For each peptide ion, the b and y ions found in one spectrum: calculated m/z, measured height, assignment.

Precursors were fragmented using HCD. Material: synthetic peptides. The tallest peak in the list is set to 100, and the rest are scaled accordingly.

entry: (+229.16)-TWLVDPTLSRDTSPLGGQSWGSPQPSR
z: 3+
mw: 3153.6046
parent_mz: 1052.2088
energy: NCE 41
M/Z	norm. int. (%)	ion
175.119	37	y1
244.135	2	y4^2
262.151	5	y2
331.218	96	b1
359.204	41	y3
487.262	2	y4
517.297	77	b2
584.315	36	y5
630.381	68	b3
671.347	17	y6
727.363	4	y14^2
728.369	17	y7
729.450	27	b4
757.414	4	b11^2
844.477	100	b5
851.454	3	b13^2
914.448	10	y8
941.529	2	b6
1001.480	13	y9
1042.577	6	b7
1057.025	1	y20^2
1077.573	1	b18^2
1129.538	4	y10
1156.075	56	y22^2
1186.560	6	y11
1243.581	13	y12
1356.666	4	y13
1453.718	13	y14
1540.750	5	y15
1641.798	6	y16
1756.825	2	y17
//

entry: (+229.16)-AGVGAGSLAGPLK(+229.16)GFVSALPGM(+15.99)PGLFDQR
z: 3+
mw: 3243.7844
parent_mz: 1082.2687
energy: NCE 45
M/Z	norm. int. (%)	ion
120.081	8	immonium F
175.119	21	y1
301.207	21	b1
303.178	100	y2
358.229	29	b2
418.204	4	y3
457.297	18	b3
514.319	21	b4
565.273	2	y4
585.356	11	b5
642.377	12	b6
678.357	1	y5
729.409	31	b7
735.378	3	y6
769.477	8	b13^2
797.988	7	b14^2
832.431	18	y7
842.493	17	b8
871.522	8	b15^2
913.530	16	b9
921.056	5	b16^2
964.572	8	b17^2
970.552	16	b10
1000.091	3	b18^2
1056.633	1	b19^2
1180.689	4	b12
//

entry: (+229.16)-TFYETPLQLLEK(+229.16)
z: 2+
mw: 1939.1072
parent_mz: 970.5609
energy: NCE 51
M/Z	norm. int. (%)	ion
331.218	100	b1
376.276	26	y1
478.286	73	b2
505.318	13	y2
618.402	8	y3
641.350	41	b3
731.486	4	y4
770.392	40	b4
871.440	12	b5
968.493	2	b6
//

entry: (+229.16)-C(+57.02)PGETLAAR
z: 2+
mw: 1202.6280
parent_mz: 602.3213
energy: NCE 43
M/Z	norm. int. (%)	ion
175.119	100	y1
246.156	11	y2
317.193	9	y3
390.201	86	b1
407.725	1	y8^2
430.277	7	y4
531.325	23	y5
544.275	11	b3
660.367	3	y6
673.318	25	b4
717.389	7	y7
774.365	30	b5
814.442	42	y8
887.449	9	b6
958.487	6	b7
//

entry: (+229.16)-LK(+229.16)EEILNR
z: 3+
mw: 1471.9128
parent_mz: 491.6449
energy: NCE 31
M/Z	norm. int. (%)	ion
175.119	67	y1
343.254	11	b1
350.760	17	b2^2
402.246	6	y3
415.281	33	b3^2
479.802	100	b4^2
515.330	22	y4
536.344	89	b5^2
565.840	33	y7^2
592.886	78	b6^2
644.373	17	y5
649.908	100	b7^2
773.415	11	y6
//

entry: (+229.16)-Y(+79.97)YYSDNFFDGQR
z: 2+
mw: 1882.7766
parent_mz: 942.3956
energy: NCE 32
M/Z	norm. int. (%)	ion
175.119	17	y1
303.178	2	y2
360.199	100	y3
473.200	18	b1
475.226	8	y4
622.294	4	y5
636.263	9	b2
769.363	4	y6
799.327	11	b3
883.406	29	y7
886.359	3	b4
998.433	4	y8
1001.385	25	b5
1085.465	7	y9
1115.428	7	b6
1248.528	6	y10
1262.497	5	b7
1409.565	4	b8
1411.591	7	y11
1524.592	19	b9
1709.672	3	b11
//

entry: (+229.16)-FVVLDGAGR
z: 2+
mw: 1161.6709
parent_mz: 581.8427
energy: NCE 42
M/Z	norm. int. (%)	ion
175.119	19	y1
232.140	3	y2
303.178	2	y3
360.199	100	y4
377.239	30	b1
475.226	5	y5
476.307	29	b2
575.375	27	b3
588.310	4	y6
687.378	8	y7
688.460	7	b4
786.447	10	y8
803.486	17	b5
860.508	8	b6
931.545	2	b7
//

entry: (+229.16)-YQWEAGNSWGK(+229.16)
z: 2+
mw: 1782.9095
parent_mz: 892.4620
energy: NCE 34
M/Z	norm. int. (%)	ion
376.276	37	y1
393.234	88	b1
433.297	78	y2
521.292	100	b2
619.377	37	y3
706.409	36	y4
707.371	35	b3
820.451	15	y5
836.414	66	b4
877.473	45	y6
907.451	27	b5
948.510	55	y7
964.473	12	b6
1077.553	25	y8
1078.516	24	b7
1165.548	14	b8
1263.632	24	y9
1351.627	4	b9
1391.691	10	y10
1408.648	4	b10
//

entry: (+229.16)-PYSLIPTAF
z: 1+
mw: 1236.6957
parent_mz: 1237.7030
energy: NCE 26
M/Z	norm. int. (%)	ion
435.224	1	y4
490.286	2	b2
577.318	5	b3
690.402	28	b4
803.486	100	b5
1001.587	4	b7
1072.624	9	b8
//

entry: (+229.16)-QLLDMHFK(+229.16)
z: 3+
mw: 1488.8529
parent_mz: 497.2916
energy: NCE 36
M/Z	norm. int. (%)	ion
120.081	1	immonium F
330.705	32	y3^2
358.229	19	b1
376.276	38	y1
396.225	8	y4^2
471.313	20	b2
484.265	4	b6^2
523.344	93	y2
566.823	2	y7^2
584.397	10	b3
660.403	15	y3
699.424	100	b4
791.444	3	y4
830.464	29	b5
906.471	3	y5
1019.555	1	y6
//

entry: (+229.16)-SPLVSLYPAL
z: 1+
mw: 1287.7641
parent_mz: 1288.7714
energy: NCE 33
M/Z	norm. int. (%)	ion
300.192	16	y3
317.202	42	b1
414.255	2	b2
463.255	8	y4
527.339	47	b3
626.407	73	b4
713.440	97	b5
826.524	100	b6
972.576	2	y9
989.587	79	b7
1086.640	2	b8
1157.677	10	b9
//

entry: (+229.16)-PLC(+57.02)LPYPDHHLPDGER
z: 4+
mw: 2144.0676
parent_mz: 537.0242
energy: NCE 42
M/Z	norm. int. (%)	ion
175.119	28	y1
287.135	5	y5^2
327.223	8	b1
361.183	83	y3
412.206	9	y7^2
440.307	100	b2
476.210	7	y4
480.736	23	y8^2
538.249	3	y9^2
573.263	77	y5
586.776	17	y10^2
600.338	94	b3
668.307	4	y11^2
686.347	38	y6
713.422	26	b4
716.834	2	y12^2
823.406	32	y7
960.465	12	y8
1075.492	3	y9
1172.544	6	y10
//